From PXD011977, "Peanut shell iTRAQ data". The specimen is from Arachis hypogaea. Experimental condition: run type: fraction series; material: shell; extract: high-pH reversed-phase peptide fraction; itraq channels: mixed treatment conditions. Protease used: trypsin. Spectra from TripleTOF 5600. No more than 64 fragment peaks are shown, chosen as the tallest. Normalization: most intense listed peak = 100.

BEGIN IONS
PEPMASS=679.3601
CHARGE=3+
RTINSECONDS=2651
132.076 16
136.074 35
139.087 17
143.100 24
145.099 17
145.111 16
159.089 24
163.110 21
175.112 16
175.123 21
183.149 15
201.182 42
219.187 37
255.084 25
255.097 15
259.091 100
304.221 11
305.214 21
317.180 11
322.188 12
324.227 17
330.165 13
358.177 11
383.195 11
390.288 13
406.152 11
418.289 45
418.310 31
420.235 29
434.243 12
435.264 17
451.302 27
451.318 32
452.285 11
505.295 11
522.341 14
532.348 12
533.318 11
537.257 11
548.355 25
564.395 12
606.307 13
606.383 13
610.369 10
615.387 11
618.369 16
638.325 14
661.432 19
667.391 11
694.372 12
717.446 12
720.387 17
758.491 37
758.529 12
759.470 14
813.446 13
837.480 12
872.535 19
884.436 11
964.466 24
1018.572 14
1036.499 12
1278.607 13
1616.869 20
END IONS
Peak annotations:
ion	m/z
b1	418.289
y6	758.491
y4	548.355
tag ion	305.214
y7	872.535
y5	661.432
y3	435.264
b9	1278.607
b2	532.348
y2	322.188
b3-H2O	615.387
Match: (+304.21)-INTSEDAENPLLLFR (confidence 0.99)
Precursor mass error: -15.1 ppm | Explained intensity: 19% | Bond coverage: 8 of 14 | Source protein: Sec39 domain-containing protein (Ahy_A07g034167, A0A445CB55) | Species: Arachis hypogaea | Residues whose order the peaks leave open: T3-E8, F14-R15